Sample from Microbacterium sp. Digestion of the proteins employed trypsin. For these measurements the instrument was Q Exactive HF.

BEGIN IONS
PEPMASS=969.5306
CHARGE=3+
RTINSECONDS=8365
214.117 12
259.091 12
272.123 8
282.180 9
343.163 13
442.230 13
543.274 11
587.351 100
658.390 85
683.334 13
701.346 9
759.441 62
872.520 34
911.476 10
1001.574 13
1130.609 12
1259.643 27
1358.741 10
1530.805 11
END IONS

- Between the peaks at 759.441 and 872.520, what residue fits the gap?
  The residue matching the gap of 113.079 is leucine or isoleucine (L/I), residue mass 113.084.

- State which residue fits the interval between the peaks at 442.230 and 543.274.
  Observed 101.044, residue mass 101.048, matched to threonine (T).

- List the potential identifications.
  AAAEVTGTPIPLAAIATVEEELTAPTITR
Certainty: firm, 99%

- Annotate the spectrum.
  214.117 -> b3, 259.091 -> int EE, 272.123 -> int AAE, 282.180 -> int PLA, 343.163 -> b4, 442.230 -> b5, 543.274 -> b6, 587.351 -> y5, 658.390 -> y6, 683.334 -> b8-H2O, 701.346 -> b8, 759.441 -> y7, 872.520 -> y8, 911.476 -> b10, 1001.574 -> y9, 1130.609 -> y10, 1259.643 -> y11, 1530.805 -> y14

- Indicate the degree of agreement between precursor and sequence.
  The theoretical m/z is 969.5289, which gives an error of +1.8 ppm.

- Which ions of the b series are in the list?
  b3, b4, b5, b6, b8 and b10.

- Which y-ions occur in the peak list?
  y5, y6, y7, y8, y9, y10, y11 and y14.

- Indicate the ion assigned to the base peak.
  The signal at m/z 587.351 corresponds to y5, namely the last 5 residues (PTITR), charge 1+.